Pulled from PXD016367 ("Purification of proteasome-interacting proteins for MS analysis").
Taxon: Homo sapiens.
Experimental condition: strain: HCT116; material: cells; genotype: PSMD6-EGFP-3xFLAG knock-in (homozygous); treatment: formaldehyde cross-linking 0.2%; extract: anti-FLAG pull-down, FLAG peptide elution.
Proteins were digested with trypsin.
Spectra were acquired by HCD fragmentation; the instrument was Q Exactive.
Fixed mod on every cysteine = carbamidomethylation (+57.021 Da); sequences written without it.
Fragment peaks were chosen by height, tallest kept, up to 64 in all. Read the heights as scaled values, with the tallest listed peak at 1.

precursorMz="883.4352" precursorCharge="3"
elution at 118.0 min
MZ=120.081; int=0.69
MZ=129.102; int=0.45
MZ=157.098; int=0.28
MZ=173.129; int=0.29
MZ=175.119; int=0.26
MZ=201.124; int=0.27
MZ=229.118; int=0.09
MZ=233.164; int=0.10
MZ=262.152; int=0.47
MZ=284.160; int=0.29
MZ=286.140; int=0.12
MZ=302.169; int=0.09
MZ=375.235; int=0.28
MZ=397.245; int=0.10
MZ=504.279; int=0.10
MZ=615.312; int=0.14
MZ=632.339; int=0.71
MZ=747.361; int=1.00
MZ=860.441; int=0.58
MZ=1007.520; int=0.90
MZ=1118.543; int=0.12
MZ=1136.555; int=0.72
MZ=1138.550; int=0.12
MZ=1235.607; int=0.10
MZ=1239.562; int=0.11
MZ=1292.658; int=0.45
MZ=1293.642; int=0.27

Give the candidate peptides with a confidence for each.
1) SLTLGYM[Oxidation]AEAFGVGVEFIDQELSR: 99%

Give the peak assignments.
747.36 y6, 1007.52 y8, 1136.56 y9, 632.34 y5, 120.08 immonium F, 860.44 y7, 262.15 y2, 129.10 internal-GV-CO, 1292.66 y11, 284.16 b3-H2O, 173.13 a2, 375.24 y3, 157.10 internal-GV, 201.12 b2, 175.12 y1, 615.31 y5-NH3, 286.14 internal-GVE, 1118.54 y9-H2O, 1239.56 b12-H2O, 504.28 y4, 397.25 b4-H2O, 302.17 b3, 229.12 internal-VE

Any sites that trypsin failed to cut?
No missed cleavages.

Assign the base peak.
Peak at m/z 747.361, assigned y6: the last 6 residues (DQELSR), charge 1+.